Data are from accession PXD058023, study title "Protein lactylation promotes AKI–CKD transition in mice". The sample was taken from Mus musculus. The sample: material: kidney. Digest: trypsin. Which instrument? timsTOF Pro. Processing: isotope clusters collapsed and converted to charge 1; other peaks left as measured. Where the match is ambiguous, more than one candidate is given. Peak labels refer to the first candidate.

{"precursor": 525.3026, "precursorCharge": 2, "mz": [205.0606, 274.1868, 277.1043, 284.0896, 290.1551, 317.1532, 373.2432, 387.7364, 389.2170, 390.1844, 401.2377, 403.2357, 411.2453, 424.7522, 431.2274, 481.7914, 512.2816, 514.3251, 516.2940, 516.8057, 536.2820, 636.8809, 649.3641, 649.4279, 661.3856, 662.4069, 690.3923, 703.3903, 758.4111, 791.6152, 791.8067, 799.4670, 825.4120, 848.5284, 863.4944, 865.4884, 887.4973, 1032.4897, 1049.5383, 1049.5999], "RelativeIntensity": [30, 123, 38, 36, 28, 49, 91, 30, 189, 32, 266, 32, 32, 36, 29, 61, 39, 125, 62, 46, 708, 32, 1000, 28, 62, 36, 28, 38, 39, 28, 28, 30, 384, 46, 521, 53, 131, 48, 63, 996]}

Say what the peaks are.
274.19 (y2 +VR), 389.22 (y3 +D), 536.28 (y4 +F), 649.36 (y5 +I), 863.49 (y6 +K[+86.0368]), 481.79 (y7^2 +V), 401.24 (b3 +SVK[+86.0368]), 514.33 (b4 +I), 661.39 (b5 +F), 758.41 (b6-18), 373.24 (a3), 516.29 (parent-18^2), 1049.60 (parent)

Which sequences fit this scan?
SVK[+86.0368]IFDVR, probability 90%